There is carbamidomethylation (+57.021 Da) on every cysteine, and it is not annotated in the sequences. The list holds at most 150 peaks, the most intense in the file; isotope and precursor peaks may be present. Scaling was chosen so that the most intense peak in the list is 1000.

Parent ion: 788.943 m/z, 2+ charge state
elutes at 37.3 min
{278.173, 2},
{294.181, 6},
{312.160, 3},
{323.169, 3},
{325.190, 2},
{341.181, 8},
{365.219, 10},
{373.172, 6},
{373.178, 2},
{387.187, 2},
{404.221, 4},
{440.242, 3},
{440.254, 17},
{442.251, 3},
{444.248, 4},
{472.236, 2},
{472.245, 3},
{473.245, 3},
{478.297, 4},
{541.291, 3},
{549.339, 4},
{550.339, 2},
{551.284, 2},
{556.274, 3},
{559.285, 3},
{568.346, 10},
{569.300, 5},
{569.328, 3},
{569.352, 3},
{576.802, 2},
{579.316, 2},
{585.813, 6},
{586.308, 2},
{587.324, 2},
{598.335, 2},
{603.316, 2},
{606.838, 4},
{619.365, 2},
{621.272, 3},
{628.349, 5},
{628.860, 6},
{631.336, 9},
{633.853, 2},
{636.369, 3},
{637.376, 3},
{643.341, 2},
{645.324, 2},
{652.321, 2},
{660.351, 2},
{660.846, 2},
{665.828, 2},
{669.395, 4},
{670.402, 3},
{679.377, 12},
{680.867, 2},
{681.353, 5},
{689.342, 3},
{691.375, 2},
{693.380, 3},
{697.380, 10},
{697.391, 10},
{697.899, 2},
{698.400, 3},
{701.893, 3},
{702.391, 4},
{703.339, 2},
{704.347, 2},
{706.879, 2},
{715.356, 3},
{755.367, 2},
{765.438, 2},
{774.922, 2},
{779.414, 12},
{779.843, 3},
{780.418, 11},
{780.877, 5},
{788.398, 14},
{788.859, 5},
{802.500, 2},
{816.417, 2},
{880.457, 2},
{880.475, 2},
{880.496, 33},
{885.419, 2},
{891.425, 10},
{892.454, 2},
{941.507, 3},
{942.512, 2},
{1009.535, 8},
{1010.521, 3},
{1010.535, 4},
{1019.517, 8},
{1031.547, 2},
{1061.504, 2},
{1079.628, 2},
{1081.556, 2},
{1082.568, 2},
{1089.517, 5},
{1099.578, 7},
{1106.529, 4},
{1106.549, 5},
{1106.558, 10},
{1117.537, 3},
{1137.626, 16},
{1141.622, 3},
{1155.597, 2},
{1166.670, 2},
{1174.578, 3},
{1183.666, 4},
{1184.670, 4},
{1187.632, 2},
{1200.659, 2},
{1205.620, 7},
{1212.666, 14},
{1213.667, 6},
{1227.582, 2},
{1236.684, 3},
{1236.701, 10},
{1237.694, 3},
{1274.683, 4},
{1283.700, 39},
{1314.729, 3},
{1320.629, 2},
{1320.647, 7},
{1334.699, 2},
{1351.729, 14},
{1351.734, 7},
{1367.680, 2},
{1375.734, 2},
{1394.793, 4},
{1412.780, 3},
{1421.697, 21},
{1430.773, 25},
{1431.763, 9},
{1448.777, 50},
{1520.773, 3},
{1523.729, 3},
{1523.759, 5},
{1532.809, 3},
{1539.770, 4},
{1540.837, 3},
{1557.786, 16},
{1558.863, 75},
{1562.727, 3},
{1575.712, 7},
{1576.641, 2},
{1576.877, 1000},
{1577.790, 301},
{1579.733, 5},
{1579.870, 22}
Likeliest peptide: KPDVKEPFSALAFK
Conf.: probable
Elemental formula: C75H117N17O20; Monoisotopic mass: 1575.8661 Da; Share of listed intensity explained: 62%; Bond coverage: 12 of 13; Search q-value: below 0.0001
Explained peaks: 294.181 is y2 | 365.219 is y3 | 478.297 is y4 | 549.339 is y5 | 636.369 is y6 | 880.496 is y8 | 1009.535 is y9 | 1137.626 is y10 | 1236.701 is y11 | 1351.729 is y12 | 1448.777 is y13 | 341.181 is b3 | 440.254 is b4 | 568.346 is b5 | 697.391 is b6 | 941.507 is b8 | 1099.578 is b10 | 1212.666 is b11 | 606.838 is b11++ | 1283.700 is b12 | 1430.773 is b13 | 765.438 is y7-H2O | 1334.699 is y12-NH3 | 323.169 is b3-H2O | 679.377 is b6-H2O | 1010.521 is b9-H2O | 541.291 is b10-H2O++ | 706.879 is b13-H2O++ | 669.395 is a6 | 1184.670 is a11 | 1576.877 is precursor | 550.339 is y5 iso1 | 569.352 is b5 iso1 | 670.402 is a6 iso1 | 698.400 is b6 iso1 | 942.512 is b8 iso1 | 1010.535 is y9 iso1 | 1213.667 is b11 iso1

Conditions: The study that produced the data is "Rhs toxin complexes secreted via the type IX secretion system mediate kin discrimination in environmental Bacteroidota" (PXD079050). Taxonomy: Chryseobacterium nematophagum. The sample: material: culture supernatant (secreted proteins); time: overnight culture; extract: TCA precipitation. The protease used was trypsin. The instrument was timsTOF HT.